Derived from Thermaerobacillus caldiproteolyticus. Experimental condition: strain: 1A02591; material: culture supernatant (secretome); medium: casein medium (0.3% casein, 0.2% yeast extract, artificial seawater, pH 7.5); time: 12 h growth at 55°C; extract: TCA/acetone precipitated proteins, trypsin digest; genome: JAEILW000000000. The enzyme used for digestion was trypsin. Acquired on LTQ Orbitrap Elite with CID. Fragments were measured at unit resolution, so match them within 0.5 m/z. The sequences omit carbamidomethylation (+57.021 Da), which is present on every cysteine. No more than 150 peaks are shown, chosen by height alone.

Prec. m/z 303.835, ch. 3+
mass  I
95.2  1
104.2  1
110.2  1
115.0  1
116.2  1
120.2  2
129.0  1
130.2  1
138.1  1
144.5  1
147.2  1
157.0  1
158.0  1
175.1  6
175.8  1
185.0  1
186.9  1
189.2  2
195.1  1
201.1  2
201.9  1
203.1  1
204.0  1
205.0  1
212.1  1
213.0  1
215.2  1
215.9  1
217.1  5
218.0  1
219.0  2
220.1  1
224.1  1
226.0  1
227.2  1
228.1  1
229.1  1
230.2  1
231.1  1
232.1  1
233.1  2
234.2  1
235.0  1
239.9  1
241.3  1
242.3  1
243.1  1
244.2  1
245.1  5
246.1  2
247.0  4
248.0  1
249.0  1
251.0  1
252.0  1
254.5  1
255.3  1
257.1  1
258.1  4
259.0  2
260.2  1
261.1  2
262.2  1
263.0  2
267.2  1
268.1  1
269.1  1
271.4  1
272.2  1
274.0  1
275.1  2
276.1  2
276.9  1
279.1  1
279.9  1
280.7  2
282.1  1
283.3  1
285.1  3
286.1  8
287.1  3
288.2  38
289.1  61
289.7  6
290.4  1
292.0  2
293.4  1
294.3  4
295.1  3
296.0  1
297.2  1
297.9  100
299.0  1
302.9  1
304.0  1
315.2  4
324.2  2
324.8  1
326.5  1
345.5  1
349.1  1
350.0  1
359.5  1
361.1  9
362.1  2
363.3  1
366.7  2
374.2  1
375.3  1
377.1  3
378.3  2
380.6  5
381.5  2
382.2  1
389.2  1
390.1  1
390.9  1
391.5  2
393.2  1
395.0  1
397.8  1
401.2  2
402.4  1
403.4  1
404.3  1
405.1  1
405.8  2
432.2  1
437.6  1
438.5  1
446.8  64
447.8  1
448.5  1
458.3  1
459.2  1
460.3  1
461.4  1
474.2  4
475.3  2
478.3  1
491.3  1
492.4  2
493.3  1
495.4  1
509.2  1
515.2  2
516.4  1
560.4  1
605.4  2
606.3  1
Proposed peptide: QEHGGIIR
Certainty: 99%
PTMs: none
Monoisotopic mass: 908.4828 Da
Matched intensity: 34%
Bonds covered: 5 of 7
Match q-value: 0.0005
Species: Thermaerobacillus caldiproteolyticus
Peak labels: 175.1 y1, 258.1 b2, 288.2 y2, 297.9 parent-H2O+++, 377.1 b3-H2O, 391.5 y7++, 401.2 y3